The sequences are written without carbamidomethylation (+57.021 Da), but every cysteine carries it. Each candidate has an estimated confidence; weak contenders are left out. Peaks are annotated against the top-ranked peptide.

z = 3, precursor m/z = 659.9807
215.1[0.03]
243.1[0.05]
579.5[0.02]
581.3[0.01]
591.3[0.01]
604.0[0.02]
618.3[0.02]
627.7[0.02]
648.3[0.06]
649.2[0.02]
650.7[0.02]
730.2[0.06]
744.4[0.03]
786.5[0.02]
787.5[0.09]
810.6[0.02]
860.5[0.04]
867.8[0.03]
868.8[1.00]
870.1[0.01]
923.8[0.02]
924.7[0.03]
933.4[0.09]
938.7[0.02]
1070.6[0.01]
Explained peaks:
215.1,a2
243.1,b2
579.5,y14(3+)
581.3,y5
648.3,y11(2+)
730.2,y12(2+)
744.4,y6
868.8,y14(2+)
933.4,y15(2+)
Proposed peptides:
- LEYNYNSHNVYIMADK(+4) - 99%
Mods: a SILAC label on K16
Formula: C88H124[2H]4N22O28S
Monoisotopic mass: 1976.9240 Da
Share of listed intensity explained: 77%
Protein match: Green fluorescent protein (GFP, P42212)
Protein's organism: Aequorea victoria

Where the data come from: Taxonomy: Homo sapiens. The digestion used trypsin. The mass spectrometer was LTQ Orbitrap Elite. MS2 resolution: low (0.5 m/z tolerance).